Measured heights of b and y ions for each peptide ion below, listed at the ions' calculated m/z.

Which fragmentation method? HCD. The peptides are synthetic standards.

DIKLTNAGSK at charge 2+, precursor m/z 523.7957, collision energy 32
[147.11,70] y1
[229.12,80] b2
[234.14,60] y2
[291.17,80] y3
[357.21,40] b3
[362.20,70] y4
[409.74,970] y8^2
[466.28,390] y9^2
[470.30,110] b4
[476.25,100] y5
[571.34,10] b5
[577.29,540] y6
[685.39,10] b6
[690.38,1000] y7
[818.47,450] y8

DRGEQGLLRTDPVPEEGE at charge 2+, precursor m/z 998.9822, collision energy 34
[148.06,20] y1
[205.08,20] y2
[272.14,40] b2
[334.12,30] y3
[458.20,60] b4
[463.17,10] y4
[513.28,30] b9^2
[560.22,550] y5
[563.80,160] b10^2
[586.26,20] b5
[621.32,1000] b11^2
[643.28,10] b6
[659.29,20] y6
[669.84,20] b12^2
[719.38,60] b13^2
[756.34,180] y7
[832.42,60] b15^2
[869.45,30] b8
[896.94,80] b16^2
[925.46,20] b17^2
[941.47,220] y17^2
[1126.60,40] b10
[1241.62,130] b11

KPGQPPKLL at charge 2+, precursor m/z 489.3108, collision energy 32
[132.10,100] y1
[226.15,400] b2
[245.19,410] y2
[254.65,60] b5^2
[283.18,10] b3
[303.17,50] b6^2
[367.22,130] b7^2
[373.28,50] y3
[411.24,430] b4
[423.76,620] b8^2
[425.26,150] y8^2
[470.33,90] y4
[508.29,220] b5
[567.39,1000] y5
[605.34,240] b6
[733.44,770] b7
[752.47,120] y7
[846.52,80] b8
[849.52,410] y8

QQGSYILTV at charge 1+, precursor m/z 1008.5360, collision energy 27
[219.13,57] y2
[257.12,214] b2
[314.15,100] b3
[332.22,43] y3
[401.18,171] b4
[445.30,57] y4
[564.24,457] b5
[608.37,43] y5
[677.33,1000] b6
[752.42,43] y7
[790.41,686] b7
[880.48,29] y8
[891.46,343] b8